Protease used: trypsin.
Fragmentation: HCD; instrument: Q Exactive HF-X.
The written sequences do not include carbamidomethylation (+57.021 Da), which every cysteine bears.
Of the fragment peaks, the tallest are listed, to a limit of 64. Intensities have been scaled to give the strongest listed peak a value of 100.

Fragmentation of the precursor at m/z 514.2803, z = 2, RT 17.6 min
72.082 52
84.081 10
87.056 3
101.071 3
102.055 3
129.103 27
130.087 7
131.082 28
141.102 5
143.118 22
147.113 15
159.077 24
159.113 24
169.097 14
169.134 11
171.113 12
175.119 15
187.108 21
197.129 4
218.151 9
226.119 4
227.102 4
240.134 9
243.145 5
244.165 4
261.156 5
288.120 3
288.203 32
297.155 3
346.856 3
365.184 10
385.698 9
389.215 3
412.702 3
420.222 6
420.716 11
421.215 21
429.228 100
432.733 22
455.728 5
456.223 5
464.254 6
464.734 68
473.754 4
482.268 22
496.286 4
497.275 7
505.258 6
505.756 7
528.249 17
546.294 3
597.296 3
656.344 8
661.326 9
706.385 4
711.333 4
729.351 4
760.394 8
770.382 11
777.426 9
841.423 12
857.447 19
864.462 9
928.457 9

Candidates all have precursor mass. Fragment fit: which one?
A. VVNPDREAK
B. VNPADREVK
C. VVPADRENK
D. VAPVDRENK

D
Matched b and y ions stand at 2 for A, 1 for B, 5 for C and 7 for D.

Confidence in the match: 0.99
Assignments:
  147.113 y1
  261.156 y2
  661.326 y5
  760.394 y6
  857.447 y7
  429.228 y7(2+)
  171.113 b2
  129.103 y1-H2O
  130.087 y1-NH3
  243.145 y2-H2O
  420.222 y7-H2O(2+)
  420.716 y7-NH3(2+)
  464.254 b5-H2O
  143.118 a2
  597.296 PVDRE internal
  72.082 V immonium
  84.081 K-NH3 immonium
  87.056 N immonium
  102.055 E immonium
Likely also present: VSANKYM[Oxidation]AK (2+), giving b2 187.108, y2 218.151, y3 365.184, y4 528.249, y5 656.344, y6 770.382, y7 841.423, y8 928.457